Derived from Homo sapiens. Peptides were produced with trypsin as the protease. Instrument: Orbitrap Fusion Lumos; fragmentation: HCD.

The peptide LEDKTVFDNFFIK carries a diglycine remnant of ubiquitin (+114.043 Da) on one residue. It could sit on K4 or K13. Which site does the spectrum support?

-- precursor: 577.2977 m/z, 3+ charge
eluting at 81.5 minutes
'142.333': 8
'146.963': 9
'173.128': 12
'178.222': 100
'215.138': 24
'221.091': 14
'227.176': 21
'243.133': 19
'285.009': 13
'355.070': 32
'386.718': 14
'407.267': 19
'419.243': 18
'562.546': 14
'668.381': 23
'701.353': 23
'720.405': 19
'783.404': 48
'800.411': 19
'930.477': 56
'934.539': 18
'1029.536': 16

The modified site is K4, giving LEDK(+114.04)TVFDNFFIK. Take b5 at 701.353, y6 at 783.404 and y7 at 930.477: this evidence fits K4 and not K13.

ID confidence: 99%
Assigned peaks: a2 (215.138), b2 (243.133), y3 (407.267), y5 (668.381), b5 (701.353), y6 (783.404), b6 (800.411), y7 (930.477), y8 (1029.536)